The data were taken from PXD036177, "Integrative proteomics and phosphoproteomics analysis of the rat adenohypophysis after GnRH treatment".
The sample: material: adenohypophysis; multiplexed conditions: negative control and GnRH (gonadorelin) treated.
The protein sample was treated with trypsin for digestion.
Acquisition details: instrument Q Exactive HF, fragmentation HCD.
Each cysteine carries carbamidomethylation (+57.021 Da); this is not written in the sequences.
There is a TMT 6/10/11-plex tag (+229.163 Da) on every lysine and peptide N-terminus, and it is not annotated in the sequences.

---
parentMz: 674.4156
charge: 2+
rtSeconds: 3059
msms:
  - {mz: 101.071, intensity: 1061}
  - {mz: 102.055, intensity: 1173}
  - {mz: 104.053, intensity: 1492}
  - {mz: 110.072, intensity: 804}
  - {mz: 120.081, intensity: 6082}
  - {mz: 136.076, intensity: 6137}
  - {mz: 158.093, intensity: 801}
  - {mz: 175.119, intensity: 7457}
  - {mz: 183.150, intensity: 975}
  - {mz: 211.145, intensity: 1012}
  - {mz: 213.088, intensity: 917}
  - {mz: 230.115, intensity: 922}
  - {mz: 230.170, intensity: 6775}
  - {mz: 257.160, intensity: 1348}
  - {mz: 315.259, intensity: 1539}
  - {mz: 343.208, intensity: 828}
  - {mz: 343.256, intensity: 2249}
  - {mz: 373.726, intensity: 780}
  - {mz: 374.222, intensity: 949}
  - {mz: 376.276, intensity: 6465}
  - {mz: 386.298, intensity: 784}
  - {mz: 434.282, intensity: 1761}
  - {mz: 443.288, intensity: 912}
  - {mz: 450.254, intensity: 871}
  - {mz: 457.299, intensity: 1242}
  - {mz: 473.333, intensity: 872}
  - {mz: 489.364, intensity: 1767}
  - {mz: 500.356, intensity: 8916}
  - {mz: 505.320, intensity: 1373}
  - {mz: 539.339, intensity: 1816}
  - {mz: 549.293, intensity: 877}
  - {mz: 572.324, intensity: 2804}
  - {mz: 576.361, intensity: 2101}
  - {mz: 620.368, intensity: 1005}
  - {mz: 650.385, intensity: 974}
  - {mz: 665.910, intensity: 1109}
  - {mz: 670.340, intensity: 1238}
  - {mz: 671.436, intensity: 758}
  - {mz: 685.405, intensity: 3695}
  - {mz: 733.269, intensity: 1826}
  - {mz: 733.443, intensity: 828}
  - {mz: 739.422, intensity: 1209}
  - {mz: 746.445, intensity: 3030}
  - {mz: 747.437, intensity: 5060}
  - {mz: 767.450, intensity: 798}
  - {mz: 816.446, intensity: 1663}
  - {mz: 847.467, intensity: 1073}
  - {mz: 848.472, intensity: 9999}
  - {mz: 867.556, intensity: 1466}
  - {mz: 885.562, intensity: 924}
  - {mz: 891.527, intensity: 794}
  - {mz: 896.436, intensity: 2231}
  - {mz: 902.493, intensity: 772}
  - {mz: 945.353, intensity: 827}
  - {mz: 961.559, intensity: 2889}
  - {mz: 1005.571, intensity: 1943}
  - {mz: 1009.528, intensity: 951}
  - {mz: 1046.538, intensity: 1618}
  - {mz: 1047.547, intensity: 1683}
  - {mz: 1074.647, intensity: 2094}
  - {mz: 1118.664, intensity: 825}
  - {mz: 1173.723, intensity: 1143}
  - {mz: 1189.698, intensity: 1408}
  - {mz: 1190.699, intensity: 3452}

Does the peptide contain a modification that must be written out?
None.

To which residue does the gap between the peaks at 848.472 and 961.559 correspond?
The two peaks differ by 113.087; this matches leucine or isoleucine (L/I), residue mass 113.084.

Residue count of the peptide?
9 residues long.

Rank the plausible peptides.
LNYLDILVR
Estimated probability: 0.99

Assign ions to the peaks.
848.472: b5
500.356: y4
175.119: y1
230.170: intact tag
136.076: immonium Y
961.559: b6
343.256: b1
1074.647: b7
1005.571: y8
315.259: a1
257.160: y2-NH3
457.299: b2
1173.723: b8
665.910: p-NH3^2
620.368: b3
733.443: b4
158.093: y1-NH3
891.527: y7

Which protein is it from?
Integrin subunit alpha 6 (Itga6, A0ABK0LL92), residues 1007 to 1015.

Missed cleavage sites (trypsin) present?
Zero.